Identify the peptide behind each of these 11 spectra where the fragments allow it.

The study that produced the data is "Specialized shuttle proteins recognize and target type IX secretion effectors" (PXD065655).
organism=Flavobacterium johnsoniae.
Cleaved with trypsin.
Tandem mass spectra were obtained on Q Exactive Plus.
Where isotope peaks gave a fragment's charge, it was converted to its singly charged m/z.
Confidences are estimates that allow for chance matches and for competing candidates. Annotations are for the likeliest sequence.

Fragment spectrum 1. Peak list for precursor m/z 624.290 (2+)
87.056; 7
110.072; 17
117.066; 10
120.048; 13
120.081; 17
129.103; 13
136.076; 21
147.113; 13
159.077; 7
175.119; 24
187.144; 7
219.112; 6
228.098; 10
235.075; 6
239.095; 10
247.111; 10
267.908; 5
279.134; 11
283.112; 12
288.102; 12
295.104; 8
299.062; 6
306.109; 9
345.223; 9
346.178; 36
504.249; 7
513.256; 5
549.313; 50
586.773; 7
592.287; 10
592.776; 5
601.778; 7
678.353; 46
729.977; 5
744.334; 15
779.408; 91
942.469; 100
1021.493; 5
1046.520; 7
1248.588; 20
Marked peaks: 175.119 = y1 +R | 345.223 = y3 +AV | 549.313 = y5 +GF | 678.353 = y6 +E | 779.408 = y7 +T | 942.469 = y8 +Y | 159.077 = b2 +AS | 306.109 = b3 +M[+15.9949] | 288.102 = b3-H2O | 592.287 = p-CH4SO^2+ | 219.112 = internal FA | 235.075 = internal SM[+15.9949] | 120.081 = Imm-F | 136.076 = Imm-Y
Proposed peptides:
* ASM[+15.9949]YTEGFAVR, probability 0.99
Matched intensity: 60%; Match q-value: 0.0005; Protein's organism: Flavobacterium johnsoniae; Stretches of unproven order: A1-S2, G7-F8, A9-V10

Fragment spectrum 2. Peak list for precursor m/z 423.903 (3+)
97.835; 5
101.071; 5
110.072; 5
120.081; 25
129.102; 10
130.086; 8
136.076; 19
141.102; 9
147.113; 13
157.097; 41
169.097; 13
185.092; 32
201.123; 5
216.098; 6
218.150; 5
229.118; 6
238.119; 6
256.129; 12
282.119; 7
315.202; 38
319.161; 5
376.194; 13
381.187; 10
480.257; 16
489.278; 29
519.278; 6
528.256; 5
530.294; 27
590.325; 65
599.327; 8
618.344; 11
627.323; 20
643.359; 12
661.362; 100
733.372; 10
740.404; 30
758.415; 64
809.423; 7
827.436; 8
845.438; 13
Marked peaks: 147.113 = y1 +K | 218.150 = y2 +A | 315.202 = y3 +P | 530.294 = y5 +SQ | 282.119 = b3 +GSH | 381.187 = b4 +V | 480.257 = b5 +V | 627.323 = b6 +F | 740.404 = b7 +I | 827.436 = b8 +S | 129.102 = y1-H2O | 130.086 = y1-NH3 | 201.123 = y2-NH3 | 809.423 = b8-H2O | 599.327 = a6 | 101.071 = Imm-Q | 110.072 = Imm-H | 120.081 = Imm-F
Proposed peptides:
* GSHVVFISQPAK, probability 0.99
Matched intensity: 34%; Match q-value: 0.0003; Stretches of unproven order: G1-H3

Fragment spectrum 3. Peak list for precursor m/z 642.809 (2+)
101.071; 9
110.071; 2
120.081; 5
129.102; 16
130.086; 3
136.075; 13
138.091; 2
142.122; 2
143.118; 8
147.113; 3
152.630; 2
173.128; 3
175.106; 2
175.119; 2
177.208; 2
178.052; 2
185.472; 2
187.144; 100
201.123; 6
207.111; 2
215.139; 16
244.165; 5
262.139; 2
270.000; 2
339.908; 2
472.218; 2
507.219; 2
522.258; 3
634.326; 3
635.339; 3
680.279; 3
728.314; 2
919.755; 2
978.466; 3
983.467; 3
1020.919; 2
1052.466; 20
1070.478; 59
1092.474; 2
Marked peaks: nothing assigned
Proposed peptides: no peptide assigned

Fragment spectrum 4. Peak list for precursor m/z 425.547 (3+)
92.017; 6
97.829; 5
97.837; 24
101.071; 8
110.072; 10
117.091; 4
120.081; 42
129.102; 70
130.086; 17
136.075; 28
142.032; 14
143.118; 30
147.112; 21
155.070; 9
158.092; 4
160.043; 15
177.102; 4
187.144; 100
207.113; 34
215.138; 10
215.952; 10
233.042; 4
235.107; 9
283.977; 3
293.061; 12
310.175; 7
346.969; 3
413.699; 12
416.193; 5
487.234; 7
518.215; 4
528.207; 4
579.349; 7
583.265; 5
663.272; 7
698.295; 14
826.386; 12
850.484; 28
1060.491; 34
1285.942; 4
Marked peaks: nothing assigned
Proposed peptides: none found

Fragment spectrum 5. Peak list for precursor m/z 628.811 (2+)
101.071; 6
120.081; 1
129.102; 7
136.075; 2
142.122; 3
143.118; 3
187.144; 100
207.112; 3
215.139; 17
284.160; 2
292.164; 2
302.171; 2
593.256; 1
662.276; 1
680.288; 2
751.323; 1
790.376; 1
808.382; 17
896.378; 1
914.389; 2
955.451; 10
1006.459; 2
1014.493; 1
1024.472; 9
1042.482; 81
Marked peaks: 808.382 = y6 | 955.451 = y7 +F | 302.171 = b3 +TVT | 129.102 = y1-H2O | 790.376 = y6-H2O | 284.160 = b3-H2O | 120.081 = Imm-F
Proposed peptides:
* TVTFNRC[+45.9877]EIK, probability 0.60

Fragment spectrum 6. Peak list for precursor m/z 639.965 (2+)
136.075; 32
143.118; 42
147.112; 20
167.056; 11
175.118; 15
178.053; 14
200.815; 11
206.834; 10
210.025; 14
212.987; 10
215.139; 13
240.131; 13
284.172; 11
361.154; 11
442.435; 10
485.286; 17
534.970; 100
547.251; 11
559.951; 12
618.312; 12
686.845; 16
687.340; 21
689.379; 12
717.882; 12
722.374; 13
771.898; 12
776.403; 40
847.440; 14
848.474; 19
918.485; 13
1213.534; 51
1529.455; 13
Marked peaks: nothing assigned
Proposed peptides: unidentified

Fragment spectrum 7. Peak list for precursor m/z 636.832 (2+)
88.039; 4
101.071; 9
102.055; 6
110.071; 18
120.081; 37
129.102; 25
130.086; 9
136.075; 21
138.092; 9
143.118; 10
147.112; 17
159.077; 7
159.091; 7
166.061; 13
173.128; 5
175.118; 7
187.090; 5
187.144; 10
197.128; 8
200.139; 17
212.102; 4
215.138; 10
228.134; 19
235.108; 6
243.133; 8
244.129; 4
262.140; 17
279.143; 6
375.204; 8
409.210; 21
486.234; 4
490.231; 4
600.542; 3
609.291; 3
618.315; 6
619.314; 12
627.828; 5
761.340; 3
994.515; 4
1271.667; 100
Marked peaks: nothing assigned
Proposed peptides: unassigned

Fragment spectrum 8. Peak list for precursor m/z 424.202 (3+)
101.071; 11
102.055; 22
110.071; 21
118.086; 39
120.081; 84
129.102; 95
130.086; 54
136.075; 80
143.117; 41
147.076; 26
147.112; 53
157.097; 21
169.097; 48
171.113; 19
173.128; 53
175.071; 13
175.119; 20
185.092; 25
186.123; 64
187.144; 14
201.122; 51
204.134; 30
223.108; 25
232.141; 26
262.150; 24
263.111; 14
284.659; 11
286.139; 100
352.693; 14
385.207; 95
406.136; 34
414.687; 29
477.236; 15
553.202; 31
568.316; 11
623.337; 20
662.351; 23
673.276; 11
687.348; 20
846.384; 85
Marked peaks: nothing assigned
Proposed peptides: no confident match

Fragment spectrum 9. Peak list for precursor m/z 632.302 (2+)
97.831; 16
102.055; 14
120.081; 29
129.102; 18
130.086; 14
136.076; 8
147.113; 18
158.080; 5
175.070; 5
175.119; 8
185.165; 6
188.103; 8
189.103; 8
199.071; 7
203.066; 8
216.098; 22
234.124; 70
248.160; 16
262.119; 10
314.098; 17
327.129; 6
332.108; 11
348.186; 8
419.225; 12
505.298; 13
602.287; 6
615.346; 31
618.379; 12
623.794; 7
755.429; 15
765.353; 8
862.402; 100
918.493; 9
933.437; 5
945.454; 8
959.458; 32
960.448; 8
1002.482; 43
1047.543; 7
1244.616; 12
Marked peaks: nothing assigned
Proposed peptides: unidentified

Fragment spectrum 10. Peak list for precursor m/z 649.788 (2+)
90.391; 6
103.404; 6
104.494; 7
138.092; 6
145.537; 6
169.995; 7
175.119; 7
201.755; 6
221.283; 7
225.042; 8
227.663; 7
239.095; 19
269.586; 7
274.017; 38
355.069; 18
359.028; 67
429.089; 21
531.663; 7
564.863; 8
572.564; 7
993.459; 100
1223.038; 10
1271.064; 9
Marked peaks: nothing assigned
Proposed peptides: unknown

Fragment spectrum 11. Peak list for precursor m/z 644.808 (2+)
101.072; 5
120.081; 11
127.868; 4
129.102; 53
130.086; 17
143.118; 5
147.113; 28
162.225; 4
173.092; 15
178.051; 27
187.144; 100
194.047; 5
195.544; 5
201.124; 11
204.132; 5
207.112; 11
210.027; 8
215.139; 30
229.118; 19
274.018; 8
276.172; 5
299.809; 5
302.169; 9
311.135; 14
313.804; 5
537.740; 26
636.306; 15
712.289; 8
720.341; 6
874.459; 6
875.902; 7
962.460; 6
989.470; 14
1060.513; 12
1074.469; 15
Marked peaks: nothing assigned
Proposed peptides: none found